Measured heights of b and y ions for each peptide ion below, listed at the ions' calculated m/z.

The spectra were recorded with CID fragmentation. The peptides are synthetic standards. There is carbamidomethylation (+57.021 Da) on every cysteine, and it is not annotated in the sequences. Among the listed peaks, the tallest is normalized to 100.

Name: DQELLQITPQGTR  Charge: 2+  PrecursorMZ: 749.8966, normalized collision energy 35
1324.674:3.3 <b12>
1255.700:2.9 <y11>
1223.627:1.0 <b11>
1166.605:3.7 <b10>
1126.658:4.7 <y10>
1038.547:1.4 <b9>
1013.574:18.9 <y9>
941.494:58.3 <b8>
900.490:41.6 <y8>
840.446:65.1 <b7>
772.431:30.9 <y7>
727.362:20.1 <b6>
692.383:10.6 <y12^2+>
659.347:100.0 <y6>
628.354:4.0 <y11^2+>
599.304:23.5 <b5>
558.299:91.1 <y5>
507.291:0.4 <y9^2+>
486.219:14.5 <b4>
461.247:1.6 <y4>
373.135:6.3 <b3>
333.188:2.9 <y3>
330.177:0.1 <y6^2+>
276.167:0.6 <y2>
244.093:2.6 <b2>

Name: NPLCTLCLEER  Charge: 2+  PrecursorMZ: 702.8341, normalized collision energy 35
1290.618:0.4 <y10>
1230.549:5.6 <b10>
1193.565:14.1 <y9>
1101.507:6.9 <b9>
1080.481:100.0 <y8>
972.464:10.5 <b8>
920.451:74.6 <y7>
859.380:5.0 <b7>
819.403:36.5 <y6>
706.319:6.6 <y5>
699.349:0.1 <b6>
645.813:78.3 <y10^2+>
597.286:13.7 <y9^2+>
586.265:6.8 <b5>
546.288:27.1 <y4>
540.744:5.9 <y8^2+>
485.218:21.4 <b4>
433.204:18.9 <y3>
410.205:1.4 <y6^2+>
353.663:0.9 <y5^2+>
325.187:21.0 <b3>
304.162:18.7 <y2>
212.103:5.5 <b2>

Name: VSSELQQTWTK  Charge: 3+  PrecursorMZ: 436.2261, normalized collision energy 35
904.489:1.3 <y7>
873.431:1.8 <b8>
791.405:8.4 <y6>
772.384:13.7 <b7>
663.346:100.0 <y5>
644.325:32.6 <b6>
604.301:47.8 <y10^2+>
560.785:56.8 <y9^2+>
535.287:63.1 <y4>
517.269:69.0 <y8^2+>
516.266:65.3 <b5>
452.748:9.1 <y7^2+>
434.240:1.3 <y3>
403.182:42.9 <b4>
396.206:29.3 <y6^2+>
332.177:20.2 <y5^2+>
274.140:3.3 <b3>
268.147:4.8 <y4^2+>
248.160:7.7 <y2>
187.108:44.0 <b2>
147.113:7.4 <y1>

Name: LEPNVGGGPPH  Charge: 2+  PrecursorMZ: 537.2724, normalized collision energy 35
960.453:0.1 <y10>
918.468:1.2 <b10>
831.411:18.5 <y9>
821.415:0.2 <b9>
734.358:0.6 <y8>
724.362:0.9 <b8>
667.341:0.6 <b7>
620.315:1.2 <y7>
610.320:1.2 <b6>
553.298:4.0 <b5>
521.247:8.9 <y6>
480.730:0.9 <y10^2+>
464.225:2.8 <y5>
454.230:3.4 <b4>
416.209:100.0 <y9^2+>
407.204:2.3 <y4>
350.182:1.1 <y3>
340.187:0.6 <b3>
261.127:0.1 <y6^2+>
253.130:0.4 <y2>
243.134:6.2 <b2>
156.077:1.3 <y1>

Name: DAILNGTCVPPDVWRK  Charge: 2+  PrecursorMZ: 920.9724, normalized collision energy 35
1725.911:0.1 <y15>
1694.832:0.8 <b15>
1654.873:0.2 <y14>
1541.789:1.4 <y13>
1538.731:0.2 <b14>
1428.705:5.7 <y12>
1352.651:1.2 <b13>
1314.662:11.2 <y11>
1257.641:3.7 <y10>
1253.583:1.9 <b12>
1156.593:6.9 <y9>
1138.556:1.3 <b11>
1041.503:0.3 <b10>
996.562:9.1 <y8>
944.451:5.0 <b9>
897.494:100.0 <y7>
863.459:17.3 <y15^2+>
845.382:2.8 <b8>
800.441:7.3 <y6>
714.856:2.3 <y12^2+>
703.389:3.4 <y5>
685.352:2.5 <b7>
657.835:18.0 <y11^2+>
629.324:1.6 <y10^2+>
588.362:19.6 <y4>
584.304:1.3 <b6>
578.800:0.2 <y9^2+>
527.282:1.2 <b5>
489.293:3.2 <y3>
413.239:1.4 <b4>
303.214:1.1 <y2>
300.155:3.2 <b3>

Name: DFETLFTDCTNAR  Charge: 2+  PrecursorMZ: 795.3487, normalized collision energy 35
1474.663:0.1 <y12>
1415.578:5.1 <b12>
1344.541:2.8 <b11>
1327.595:2.0 <y11>
1230.498:3.1 <b10>
1198.552:10.3 <y10>
1129.451:3.6 <b9>
1097.504:15.0 <y9>
984.420:100.0 <y8>
969.420:6.1 <b8>
854.393:15.5 <b7>
837.352:66.0 <y7>
753.345:35.1 <b6>
736.304:35.1 <y6>
664.301:9.8 <y11^2+>
621.277:12.4 <y5>
606.277:26.9 <b5>
599.780:2.3 <y10^2+>
549.256:3.3 <y9^2+>
493.193:7.3 <b4>
461.247:6.7 <y4>
419.180:0.1 <y7^2+>
392.145:4.7 <b3>
360.199:6.0 <y3>
263.103:2.9 <b2>
246.156:2.1 <y2>

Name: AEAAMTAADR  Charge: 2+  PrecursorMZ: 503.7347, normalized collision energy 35
935.425:0.3 <y9>
832.351:3.7 <b9>
806.383:100.0 <y8>
735.345:45.7 <y7>
717.324:9.7 <b8>
664.308:82.7 <y6>
646.286:22.0 <b7>
575.249:23.8 <b6>
533.268:89.4 <y5>
474.202:48.1 <b5>
468.216:3.6 <y9^2+>
432.220:43.7 <y4>
403.695:11.0 <y8^2+>
361.183:32.7 <y3>
343.161:34.4 <b4>
332.658:2.0 <y6^2+>
290.146:11.2 <y2>
272.124:29.5 <b3>
267.138:0.1 <y5^2+>
201.087:40.7 <b2>
175.119:3.4 <y1>

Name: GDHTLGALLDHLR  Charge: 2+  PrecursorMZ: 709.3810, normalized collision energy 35
1245.706:0.7 <y11>
1243.643:8.1 <b12>
1130.559:5.6 <b11>
1108.647:23.0 <y10>
1007.600:43.8 <y9>
993.500:20.5 <b10>
894.516:100.0 <y8>
878.473:20.5 <b9>
837.494:22.1 <y7>
766.457:34.0 <y6>
765.389:17.3 <b8>
680.870:3.8 <y12^2+>
653.373:30.0 <y5>
652.305:25.2 <b7>
623.357:97.5 <y11^2+>
581.268:10.4 <b6>
565.783:1.4 <b11^2+>
554.827:6.9 <y10^2+>
540.289:22.2 <y4>
524.246:18.7 <b5>
504.303:1.8 <y9^2+>
497.254:5.9 <b10^2+>
447.761:1.0 <y8^2+>
425.262:36.7 <y3>
419.251:0.2 <y7^2+>
411.162:13.3 <b4>
383.198:5.2 <b8^2+>
310.115:5.1 <b3>
291.138:0.2 <b6^2+>
288.203:4.2 <y2>

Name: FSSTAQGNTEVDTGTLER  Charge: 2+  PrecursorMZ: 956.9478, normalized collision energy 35
1738.777:2.6 <b17>
1678.788:3.3 <y16>
1591.756:3.3 <y15>
1490.708:10.4 <y14>
1419.671:19.5 <y13>
1338.581:9.6 <b13>
1291.612:100.0 <y12>
1237.533:14.6 <b12>
1234.591:14.5 <y11>
1120.548:14.9 <y10>
1023.438:8.2 <b10>
1019.500:31.3 <y9>
894.395:22.5 <b9>
890.458:66.9 <y8>
883.414:1.5 <y17^2+>
796.382:1.7 <y15^2+>
791.389:51.6 <y7>
745.858:16.2 <y14^2+>
710.339:2.8 <y13^2+>
679.305:2.3 <b7>
676.362:34.1 <y6>
646.310:5.0 <y12^2+>
622.283:17.7 <b6>
575.315:26.7 <y5>
560.778:6.9 <y10^2+>
518.293:7.5 <y4>
494.225:10.3 <b5>
423.187:2.0 <b4>
417.246:4.3 <y3>
304.162:4.7 <y2>

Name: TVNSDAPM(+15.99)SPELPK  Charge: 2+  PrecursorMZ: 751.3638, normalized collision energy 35
1355.615:1.1 <b13>
1301.604:13.7 <y12>
1258.562:39.9 <b12>
1187.561:12.2 <y11>
1145.478:5.4 <b11>
1100.529:13.8 <y10>
1016.435:0.6 <b10>
985.502:39.6 <y9>
919.383:14.4 <b9>
914.465:100.0 <y8>
832.351:5.2 <b8>
817.412:2.1 <y7>
700.840:1.9 <y13^2+>
685.315:0.5 <b7>
670.377:13.0 <y6>
651.306:62.7 <y12^2+>
594.284:0.7 <y11^2+>
588.262:15.9 <b6>
583.345:26.5 <y5>
517.225:14.5 <b5>
493.255:0.9 <y9^2+>
486.292:0.9 <y4>
457.736:1.2 <y8^2+>
409.210:0.4 <y7^2+>
402.198:2.1 <b4>
357.250:6.0 <y3>
315.166:3.1 <b3>
244.166:14.1 <y2>

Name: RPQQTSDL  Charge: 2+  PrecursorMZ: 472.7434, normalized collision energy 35
813.385:86.6 <b7>
788.378:0.2 <y7>
698.358:67.2 <b6>
691.326:21.6 <y6>
611.326:34.0 <b5>
563.267:9.7 <y5>
510.278:30.0 <b4>
435.209:21.4 <y4>
407.196:100.0 <b7^2+>
382.220:18.6 <b3>
349.683:3.6 <b6^2+>
334.161:13.3 <y3>
306.167:4.0 <b5^2+>
254.161:52.1 <b2>
247.129:42.3 <y2>

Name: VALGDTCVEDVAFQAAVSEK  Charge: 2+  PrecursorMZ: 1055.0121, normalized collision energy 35
1962.911:1.6 <b19>
1938.911:0.5 <y18>
1833.869:2.4 <b18>
1825.827:5.7 <y17>
1768.806:4.5 <y16>
1746.837:24.3 <b17>
1653.779:16.7 <y15>
1647.768:11.6 <b16>
1576.731:12.5 <b15>
1552.731:24.8 <y14>
1505.694:12.1 <b14>
1392.701:30.1 <y13>
1377.635:12.9 <b13>
1293.632:73.0 <y12>
1230.567:17.8 <b12>
1164.589:38.6 <y11>
1159.530:30.2 <b11>
1060.462:6.4 <b10>
1049.563:0.1 <y10>
1005.478:7.3 <y19^2+>
969.959:47.8 <y18^2+>
950.494:100.0 <y9>
945.435:11.9 <b9>
913.417:5.8 <y17^2+>
884.907:0.3 <y16^2+>
879.457:58.7 <y8>
827.393:1.7 <y15^2+>
816.392:12.9 <b8>
776.869:1.7 <y14^2+>
732.389:25.6 <y7>
717.324:6.5 <b7>
647.320:0.5 <y12^2+>
604.330:21.9 <y6>
557.293:3.6 <b6>
533.293:17.5 <y5>
525.285:0.4 <y10^2+>
462.256:11.0 <y4>
456.245:4.2 <b5>
363.187:20.5 <y3>
341.218:1.2 <b4>